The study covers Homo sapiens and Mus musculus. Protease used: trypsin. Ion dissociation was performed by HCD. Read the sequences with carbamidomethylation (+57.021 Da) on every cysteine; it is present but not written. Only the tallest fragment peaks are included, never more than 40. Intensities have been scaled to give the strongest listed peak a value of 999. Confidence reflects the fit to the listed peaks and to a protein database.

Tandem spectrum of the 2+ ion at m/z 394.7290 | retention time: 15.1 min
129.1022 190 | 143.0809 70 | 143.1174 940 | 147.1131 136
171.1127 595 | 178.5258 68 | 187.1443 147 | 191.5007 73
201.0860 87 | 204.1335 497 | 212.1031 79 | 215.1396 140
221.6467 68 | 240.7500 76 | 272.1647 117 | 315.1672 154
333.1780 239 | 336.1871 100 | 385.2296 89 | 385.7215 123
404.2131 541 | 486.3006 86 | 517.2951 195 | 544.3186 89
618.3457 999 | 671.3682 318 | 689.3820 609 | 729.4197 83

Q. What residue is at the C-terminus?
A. Lysine, symbol K.

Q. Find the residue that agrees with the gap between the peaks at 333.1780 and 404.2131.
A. The difference is 71.0351, which corresponds to alanine (A), residue mass 71.0371.

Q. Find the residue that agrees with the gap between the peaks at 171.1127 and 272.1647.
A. Gap of 101.0520 observed, consistent with residue mass 101.0477 for threonine (T).

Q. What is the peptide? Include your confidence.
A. {"VATLAEGK": "near certain"}

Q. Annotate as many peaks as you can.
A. 618.35 y6 | 143.12 a2 | 689.38 y7 | 171.11 b2 | 404.21 y4 | 204.13 y2 | 671.37 y7-H2O | 333.18 y3 | 517.30 y5 | 129.10 y1-H2O | 315.17 y3-H2O | 187.14 internal-TL-CO | 215.14 internal-TL | 147.11 y1 | 385.72 parent-H2O++ | 272.16 b3 | 336.19 y7-H2O++ | 201.09 internal-AE

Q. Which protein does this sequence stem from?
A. ADP-ribosylation factor GTPase-activating protein 1 (Arfgap1, Q9EPJ9, Mus musculus), residues 115 to 122.

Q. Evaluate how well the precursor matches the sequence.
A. Computed m/z 394.7293, giving -0.7 ppm error.

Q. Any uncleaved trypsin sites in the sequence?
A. Zero missed sites.